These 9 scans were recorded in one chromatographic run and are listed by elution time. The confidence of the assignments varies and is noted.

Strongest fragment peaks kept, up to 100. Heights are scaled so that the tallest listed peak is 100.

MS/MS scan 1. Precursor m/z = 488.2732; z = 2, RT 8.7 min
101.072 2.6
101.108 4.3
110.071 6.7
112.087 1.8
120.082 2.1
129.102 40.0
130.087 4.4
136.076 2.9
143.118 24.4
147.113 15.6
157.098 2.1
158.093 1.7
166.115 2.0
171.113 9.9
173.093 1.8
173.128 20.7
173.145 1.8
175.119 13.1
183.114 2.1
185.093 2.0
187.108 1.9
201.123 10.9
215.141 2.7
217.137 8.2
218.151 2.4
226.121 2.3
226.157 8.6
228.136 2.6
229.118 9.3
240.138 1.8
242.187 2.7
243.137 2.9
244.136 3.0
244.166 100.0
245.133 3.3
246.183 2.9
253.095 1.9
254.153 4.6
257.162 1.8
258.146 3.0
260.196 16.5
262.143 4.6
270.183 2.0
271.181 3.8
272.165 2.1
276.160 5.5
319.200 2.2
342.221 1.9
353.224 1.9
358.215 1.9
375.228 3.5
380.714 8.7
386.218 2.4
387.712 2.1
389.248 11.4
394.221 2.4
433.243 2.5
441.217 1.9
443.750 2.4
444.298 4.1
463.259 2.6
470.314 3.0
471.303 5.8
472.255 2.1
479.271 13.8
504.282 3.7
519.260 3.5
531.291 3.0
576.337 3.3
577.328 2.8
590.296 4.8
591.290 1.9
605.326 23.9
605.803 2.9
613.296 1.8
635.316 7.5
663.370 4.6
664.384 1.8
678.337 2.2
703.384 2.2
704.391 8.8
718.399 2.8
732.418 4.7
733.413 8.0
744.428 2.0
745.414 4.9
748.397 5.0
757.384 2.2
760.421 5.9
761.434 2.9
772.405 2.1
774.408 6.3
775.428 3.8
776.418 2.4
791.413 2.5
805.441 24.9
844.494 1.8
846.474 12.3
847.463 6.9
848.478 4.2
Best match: no confident match
Seems to contain ions of: AVTVTANTAK (2+, m/z 488.28): y1 147.113, b2 171.113, y2 218.151, y3 319.200, y4 433.243, y6 605.326, y7 704.391, y8 805.441

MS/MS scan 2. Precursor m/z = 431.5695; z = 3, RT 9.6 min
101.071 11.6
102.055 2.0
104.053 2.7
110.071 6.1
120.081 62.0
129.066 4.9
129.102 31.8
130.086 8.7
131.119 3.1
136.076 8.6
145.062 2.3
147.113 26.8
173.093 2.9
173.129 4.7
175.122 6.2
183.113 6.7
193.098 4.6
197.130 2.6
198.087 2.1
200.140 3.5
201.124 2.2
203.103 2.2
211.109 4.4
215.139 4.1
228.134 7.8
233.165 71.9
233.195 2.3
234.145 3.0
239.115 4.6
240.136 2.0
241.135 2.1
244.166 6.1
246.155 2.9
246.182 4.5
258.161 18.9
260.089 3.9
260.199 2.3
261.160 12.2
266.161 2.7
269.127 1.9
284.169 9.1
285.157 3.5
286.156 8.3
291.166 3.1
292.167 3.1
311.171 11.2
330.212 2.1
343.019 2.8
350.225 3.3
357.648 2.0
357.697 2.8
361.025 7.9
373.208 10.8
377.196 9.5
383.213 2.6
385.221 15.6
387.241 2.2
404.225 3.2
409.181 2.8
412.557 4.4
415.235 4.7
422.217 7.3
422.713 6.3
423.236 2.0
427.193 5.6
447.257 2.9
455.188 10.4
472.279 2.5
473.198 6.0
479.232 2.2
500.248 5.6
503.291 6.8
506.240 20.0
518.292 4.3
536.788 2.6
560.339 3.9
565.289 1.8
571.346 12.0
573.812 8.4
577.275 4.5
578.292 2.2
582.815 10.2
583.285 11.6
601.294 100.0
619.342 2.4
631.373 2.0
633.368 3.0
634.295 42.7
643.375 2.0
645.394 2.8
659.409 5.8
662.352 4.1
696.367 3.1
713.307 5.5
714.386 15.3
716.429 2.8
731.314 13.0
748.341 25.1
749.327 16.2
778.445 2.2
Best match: GAEEKFKEVQK
ID confidence: 50%
Lower-ranked matches: none close
Assigned peaks:
mz,ion
101.071,a2
102.055,immonium E
120.081,immonium F
129.066,b2
129.102,y1-H2O
130.086,y1-NH3
147.113,y1
412.557,y10+++
503.291,y4
518.292,y8++
565.289,b10-NH3++
573.812,y9-H2O++
582.815,y9++
631.373,y5
778.445,y6
Likely interfering peptide: LNGAEMAR (2+, m/z 431.21): b2 228.134, y2 246.155, b3 285.157, y3 377.196, y4 506.240, y5 577.275, y6 634.295, y7 748.341

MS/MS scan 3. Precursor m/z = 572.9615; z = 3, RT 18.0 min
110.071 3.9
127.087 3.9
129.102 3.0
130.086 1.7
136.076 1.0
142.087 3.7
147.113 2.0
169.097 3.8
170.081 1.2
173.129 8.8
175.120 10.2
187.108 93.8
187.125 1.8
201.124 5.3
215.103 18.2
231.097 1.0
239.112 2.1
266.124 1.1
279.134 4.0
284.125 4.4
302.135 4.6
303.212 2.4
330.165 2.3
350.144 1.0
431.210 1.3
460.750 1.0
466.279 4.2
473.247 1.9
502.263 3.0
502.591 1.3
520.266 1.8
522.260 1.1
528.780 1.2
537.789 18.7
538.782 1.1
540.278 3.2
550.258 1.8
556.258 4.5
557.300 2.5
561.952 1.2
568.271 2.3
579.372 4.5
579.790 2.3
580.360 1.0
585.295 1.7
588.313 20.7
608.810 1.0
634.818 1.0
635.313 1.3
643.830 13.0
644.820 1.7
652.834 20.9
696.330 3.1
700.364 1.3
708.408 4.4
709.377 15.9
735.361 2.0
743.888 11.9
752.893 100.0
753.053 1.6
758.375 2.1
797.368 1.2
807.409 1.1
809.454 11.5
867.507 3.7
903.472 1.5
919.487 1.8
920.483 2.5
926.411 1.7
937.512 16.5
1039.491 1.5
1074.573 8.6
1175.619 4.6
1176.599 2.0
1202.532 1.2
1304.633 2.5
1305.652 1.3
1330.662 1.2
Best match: unknown

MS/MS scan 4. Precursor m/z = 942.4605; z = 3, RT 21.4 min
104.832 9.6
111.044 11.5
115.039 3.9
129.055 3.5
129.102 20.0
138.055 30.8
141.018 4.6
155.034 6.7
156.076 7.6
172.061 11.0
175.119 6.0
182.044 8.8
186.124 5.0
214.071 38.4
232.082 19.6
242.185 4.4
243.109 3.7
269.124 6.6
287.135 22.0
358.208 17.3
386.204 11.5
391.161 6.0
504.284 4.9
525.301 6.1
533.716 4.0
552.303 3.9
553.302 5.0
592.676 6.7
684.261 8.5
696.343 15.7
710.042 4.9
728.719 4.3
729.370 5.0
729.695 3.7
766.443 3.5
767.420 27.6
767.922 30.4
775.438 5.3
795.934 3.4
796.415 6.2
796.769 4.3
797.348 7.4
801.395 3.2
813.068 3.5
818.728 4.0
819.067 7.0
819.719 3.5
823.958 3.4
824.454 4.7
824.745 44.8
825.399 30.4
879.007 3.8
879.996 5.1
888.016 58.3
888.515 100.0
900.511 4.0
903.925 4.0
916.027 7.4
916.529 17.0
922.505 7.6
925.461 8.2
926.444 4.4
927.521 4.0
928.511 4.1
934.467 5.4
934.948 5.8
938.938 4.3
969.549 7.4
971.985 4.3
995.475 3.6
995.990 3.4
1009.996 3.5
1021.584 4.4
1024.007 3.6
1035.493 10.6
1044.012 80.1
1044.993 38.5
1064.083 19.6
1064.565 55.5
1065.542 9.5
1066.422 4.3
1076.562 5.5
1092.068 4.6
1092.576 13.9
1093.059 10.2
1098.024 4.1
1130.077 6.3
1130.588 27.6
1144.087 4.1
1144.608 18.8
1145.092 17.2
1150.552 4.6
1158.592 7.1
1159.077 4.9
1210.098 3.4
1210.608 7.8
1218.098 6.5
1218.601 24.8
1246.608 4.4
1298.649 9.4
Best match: no confident match

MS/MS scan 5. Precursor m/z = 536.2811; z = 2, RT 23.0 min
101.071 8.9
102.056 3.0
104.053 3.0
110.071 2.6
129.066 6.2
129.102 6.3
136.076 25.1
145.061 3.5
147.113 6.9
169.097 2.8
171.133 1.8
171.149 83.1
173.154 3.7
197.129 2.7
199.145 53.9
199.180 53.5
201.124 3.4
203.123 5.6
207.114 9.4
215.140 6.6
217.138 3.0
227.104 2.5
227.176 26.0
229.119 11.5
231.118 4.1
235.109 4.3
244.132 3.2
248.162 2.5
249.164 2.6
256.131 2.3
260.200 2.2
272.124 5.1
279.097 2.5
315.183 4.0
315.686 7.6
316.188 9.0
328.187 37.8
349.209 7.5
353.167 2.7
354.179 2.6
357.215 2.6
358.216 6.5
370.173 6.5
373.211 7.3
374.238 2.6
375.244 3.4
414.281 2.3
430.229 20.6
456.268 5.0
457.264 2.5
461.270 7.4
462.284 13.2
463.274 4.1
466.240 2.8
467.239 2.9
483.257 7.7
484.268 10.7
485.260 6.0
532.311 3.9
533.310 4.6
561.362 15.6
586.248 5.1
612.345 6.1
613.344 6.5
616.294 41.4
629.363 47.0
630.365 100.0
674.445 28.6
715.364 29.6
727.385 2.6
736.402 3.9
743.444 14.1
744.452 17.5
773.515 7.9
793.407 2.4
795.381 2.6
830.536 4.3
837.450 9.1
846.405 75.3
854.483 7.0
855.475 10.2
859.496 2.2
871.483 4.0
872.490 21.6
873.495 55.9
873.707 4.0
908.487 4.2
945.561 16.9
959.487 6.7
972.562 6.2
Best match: YATTNNFLK
ID confidence: 45%
Lower-ranked matches: none close
Assigned peaks:
mz,ion
129.102,y1-H2O
136.076,immonium Y
147.113,y1
207.114,a2
235.109,b2
260.200,y2
736.402,y6
837.450,y7
908.487,y8
Likely interfering peptide: VVEIPASNLK (2+, m/z 535.32): b2 199.145, b3 328.187, y4 461.270, y5 532.311, y6 629.363

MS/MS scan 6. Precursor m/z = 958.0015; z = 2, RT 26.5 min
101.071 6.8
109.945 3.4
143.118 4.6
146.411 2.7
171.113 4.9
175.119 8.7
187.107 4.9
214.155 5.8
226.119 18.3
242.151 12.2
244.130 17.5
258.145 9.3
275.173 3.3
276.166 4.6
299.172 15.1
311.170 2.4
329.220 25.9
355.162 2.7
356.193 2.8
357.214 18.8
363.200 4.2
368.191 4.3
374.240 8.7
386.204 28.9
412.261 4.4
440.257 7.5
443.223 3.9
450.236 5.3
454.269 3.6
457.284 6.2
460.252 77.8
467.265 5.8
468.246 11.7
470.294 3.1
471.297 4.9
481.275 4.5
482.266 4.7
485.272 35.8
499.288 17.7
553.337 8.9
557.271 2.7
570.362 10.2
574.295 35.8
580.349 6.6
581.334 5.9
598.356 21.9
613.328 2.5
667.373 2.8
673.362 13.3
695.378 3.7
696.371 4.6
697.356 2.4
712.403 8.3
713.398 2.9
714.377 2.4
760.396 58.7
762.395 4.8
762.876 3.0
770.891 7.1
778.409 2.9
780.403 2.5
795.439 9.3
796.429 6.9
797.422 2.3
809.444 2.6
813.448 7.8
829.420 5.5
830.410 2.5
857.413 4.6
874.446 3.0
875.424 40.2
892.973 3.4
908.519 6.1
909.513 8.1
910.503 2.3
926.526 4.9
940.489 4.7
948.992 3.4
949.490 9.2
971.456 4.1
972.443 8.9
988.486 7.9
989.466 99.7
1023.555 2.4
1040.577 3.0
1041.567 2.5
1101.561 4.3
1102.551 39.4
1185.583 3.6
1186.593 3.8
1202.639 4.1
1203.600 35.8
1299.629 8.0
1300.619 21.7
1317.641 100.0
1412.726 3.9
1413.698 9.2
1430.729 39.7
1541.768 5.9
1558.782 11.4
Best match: none found

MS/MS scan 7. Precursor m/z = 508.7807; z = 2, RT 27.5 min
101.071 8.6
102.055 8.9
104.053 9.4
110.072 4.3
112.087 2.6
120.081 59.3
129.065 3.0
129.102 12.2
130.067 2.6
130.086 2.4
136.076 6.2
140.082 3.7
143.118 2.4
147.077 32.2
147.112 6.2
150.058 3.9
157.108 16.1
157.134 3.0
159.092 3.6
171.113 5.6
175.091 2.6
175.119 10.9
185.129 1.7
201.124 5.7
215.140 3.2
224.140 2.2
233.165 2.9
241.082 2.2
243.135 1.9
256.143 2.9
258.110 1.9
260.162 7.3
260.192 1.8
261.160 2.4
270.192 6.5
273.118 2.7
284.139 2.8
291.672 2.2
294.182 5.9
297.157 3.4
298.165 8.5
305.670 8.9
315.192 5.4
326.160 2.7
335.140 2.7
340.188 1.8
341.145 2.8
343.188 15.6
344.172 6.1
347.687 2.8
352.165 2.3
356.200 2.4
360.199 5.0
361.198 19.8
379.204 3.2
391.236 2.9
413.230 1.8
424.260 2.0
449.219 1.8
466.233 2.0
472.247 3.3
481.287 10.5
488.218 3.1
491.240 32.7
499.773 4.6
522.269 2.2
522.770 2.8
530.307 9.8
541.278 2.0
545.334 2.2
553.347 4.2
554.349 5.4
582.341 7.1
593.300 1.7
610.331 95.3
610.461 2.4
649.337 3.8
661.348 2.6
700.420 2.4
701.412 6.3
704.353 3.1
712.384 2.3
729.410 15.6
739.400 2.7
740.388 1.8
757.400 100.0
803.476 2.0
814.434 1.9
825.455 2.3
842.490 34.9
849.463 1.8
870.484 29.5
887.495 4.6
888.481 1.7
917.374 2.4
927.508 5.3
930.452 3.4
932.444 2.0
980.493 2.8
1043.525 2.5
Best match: no reliable match
Seems to contain ions of: KHFQYPEIAQEMGIQGR (4+, m/z 508.76): y1 175.119, y3 360.199, b3 413.230, y5 530.307, y6 661.348, b5 704.353, b7 930.452, b8 1043.525

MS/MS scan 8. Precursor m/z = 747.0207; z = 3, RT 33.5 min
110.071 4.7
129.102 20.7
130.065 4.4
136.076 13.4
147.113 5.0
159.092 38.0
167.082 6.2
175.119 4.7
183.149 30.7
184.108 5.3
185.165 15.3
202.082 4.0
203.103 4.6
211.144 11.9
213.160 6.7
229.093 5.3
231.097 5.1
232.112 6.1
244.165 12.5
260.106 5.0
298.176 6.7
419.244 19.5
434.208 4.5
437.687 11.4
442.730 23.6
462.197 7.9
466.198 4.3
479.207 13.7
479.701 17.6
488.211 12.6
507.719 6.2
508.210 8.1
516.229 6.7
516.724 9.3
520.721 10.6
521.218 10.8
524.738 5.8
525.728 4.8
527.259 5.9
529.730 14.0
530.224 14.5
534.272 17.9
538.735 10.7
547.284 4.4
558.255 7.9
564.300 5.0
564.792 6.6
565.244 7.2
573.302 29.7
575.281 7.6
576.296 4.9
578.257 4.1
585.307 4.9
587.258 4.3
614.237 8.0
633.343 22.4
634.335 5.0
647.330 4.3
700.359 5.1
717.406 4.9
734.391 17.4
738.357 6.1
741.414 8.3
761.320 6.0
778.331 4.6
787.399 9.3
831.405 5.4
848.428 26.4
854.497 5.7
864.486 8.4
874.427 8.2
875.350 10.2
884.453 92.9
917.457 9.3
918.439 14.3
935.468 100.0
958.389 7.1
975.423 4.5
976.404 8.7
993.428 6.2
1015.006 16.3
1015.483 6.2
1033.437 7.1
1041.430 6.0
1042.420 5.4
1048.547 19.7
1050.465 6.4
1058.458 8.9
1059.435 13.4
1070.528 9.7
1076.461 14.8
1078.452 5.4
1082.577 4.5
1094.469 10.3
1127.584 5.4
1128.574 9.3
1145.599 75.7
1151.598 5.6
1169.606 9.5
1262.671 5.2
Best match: not identified
Seems to contain ions of: QMYAHFNTTPISNTVDLMR (3+, m/z 747.03): y1 175.119, b2 260.106, y3 419.244, y4 534.272, y5 633.343, y6 734.391, b6 778.331, y7 848.428, b8 993.428, y9 1048.547, b9 1094.469, y10 1145.599

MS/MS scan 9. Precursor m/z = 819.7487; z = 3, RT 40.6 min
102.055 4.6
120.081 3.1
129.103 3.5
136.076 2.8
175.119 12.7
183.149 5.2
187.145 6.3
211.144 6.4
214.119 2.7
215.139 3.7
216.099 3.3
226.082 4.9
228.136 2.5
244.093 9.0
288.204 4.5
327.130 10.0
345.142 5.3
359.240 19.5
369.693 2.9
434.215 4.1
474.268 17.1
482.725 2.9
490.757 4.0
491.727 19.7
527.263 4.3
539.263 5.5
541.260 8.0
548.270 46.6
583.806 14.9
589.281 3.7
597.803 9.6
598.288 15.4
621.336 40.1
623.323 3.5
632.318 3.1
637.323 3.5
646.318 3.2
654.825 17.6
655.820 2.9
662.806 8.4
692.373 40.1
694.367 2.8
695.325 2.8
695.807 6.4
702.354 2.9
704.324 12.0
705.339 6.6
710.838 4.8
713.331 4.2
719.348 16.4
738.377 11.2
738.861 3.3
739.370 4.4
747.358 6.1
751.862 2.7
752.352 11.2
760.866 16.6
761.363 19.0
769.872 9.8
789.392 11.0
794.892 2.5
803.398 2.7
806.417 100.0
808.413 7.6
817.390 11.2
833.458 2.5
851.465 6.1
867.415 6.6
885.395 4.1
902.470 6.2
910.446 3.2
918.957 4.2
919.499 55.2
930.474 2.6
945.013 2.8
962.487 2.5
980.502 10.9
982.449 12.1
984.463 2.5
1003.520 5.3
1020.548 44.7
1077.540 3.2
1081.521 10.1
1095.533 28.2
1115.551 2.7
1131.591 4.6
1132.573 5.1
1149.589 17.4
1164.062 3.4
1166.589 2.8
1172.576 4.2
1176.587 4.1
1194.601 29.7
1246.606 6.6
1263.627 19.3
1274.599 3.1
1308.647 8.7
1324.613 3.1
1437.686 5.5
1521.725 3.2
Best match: not identified

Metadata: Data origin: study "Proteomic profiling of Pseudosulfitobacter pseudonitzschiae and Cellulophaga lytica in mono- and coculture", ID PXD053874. The study covers Cellulophaga lytica and Pseudosulfitobacter pseudonitzschiae. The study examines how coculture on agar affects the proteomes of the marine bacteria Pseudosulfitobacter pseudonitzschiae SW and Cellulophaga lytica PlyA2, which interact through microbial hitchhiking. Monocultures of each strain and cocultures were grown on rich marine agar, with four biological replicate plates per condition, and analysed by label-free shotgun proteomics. Proteolytic enzyme: trypsin. Instrument: Orbitrap Exploris 480; fragmentation: HCD.